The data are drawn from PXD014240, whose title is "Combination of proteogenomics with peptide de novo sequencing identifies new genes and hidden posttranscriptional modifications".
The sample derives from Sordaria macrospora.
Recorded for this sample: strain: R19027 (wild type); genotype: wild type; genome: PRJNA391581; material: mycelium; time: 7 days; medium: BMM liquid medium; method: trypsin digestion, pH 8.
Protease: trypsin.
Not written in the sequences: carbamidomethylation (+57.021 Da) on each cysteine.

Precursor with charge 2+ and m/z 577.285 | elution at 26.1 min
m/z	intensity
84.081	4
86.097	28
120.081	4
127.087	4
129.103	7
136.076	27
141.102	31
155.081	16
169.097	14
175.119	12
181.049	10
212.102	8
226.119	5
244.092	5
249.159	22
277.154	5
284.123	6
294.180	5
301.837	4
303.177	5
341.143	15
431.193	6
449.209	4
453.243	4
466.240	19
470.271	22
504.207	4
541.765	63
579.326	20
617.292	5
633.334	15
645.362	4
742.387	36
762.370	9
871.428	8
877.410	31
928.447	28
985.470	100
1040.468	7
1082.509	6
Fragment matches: 175.119 is y1; 303.177 is y2; 466.240 is y3; 579.326 is y4; 742.387 is y5; 871.428 is y6; 928.447 is y7; 985.470 is y8; 541.765 is y9++; 169.097 is b2; 226.119 is b3; 449.209 is y3-NH3; 141.102 is a2; 127.087 is int. PG-CO; 155.081 is int. PG; 212.102 is int. PGG; 244.092 is int. GGE; 249.159 is int. YL-CO; 277.154 is int. YL; 341.143 is int. PGGE; 504.207 is int. PGGEY; 617.292 is int. PGGEYL; 86.097 is imm(L/I); 136.076 is imm(Y)
Sequence: APGGEYLYQR, probability 0.99
Formula: C52H76N14O16
Monoisotopic mass: 1152.5564 Da
Bond coverage: 9 of 9
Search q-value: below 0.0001
Taxon: Sordaria macrospora
Precursor neutral mass: 1152.555 Da
Order taken from the database: none